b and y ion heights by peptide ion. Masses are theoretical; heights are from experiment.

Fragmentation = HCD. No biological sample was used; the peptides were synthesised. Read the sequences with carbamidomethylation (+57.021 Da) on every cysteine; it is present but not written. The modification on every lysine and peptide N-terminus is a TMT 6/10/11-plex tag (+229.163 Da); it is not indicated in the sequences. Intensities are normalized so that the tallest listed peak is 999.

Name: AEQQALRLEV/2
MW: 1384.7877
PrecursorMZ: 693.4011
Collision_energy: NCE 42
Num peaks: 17
118.086 30 y1
247.129 40 y2
301.207 529 b1
430.250 619 b2
513.798 480 b7++
516.314 130 y4
558.308 589 b3
570.340 70 b8++
629.398 90 y5
634.862 170 b9++
686.367 799 b4
700.435 150 y6
757.404 999 b5
828.494 100 y7
870.488 300 b6
956.552 310 y8
1085.595 190 y9

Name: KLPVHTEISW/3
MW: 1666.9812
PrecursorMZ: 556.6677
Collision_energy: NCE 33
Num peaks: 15
205.097 357 y1
292.129 438 y2
294.218 20 b1++
350.760 61 b2++
399.286 20 b3++
405.213 20 y3
448.820 377 b4++
517.350 489 b5++
567.874 224 b6++
587.428 31 b1
632.395 999 b7++
688.937 224 b8++
700.512 31 b2
732.453 133 b9++
896.633 41 b4

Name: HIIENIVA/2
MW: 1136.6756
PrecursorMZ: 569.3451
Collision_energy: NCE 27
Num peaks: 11
189.123 90 y2
361.724 40 b4++
367.229 10 b1
418.745 999 b5++
475.287 549 b6++
480.313 20 b2
524.821 40 b7++
593.397 50 b3
722.440 40 b4
836.483 210 b5
949.567 160 b6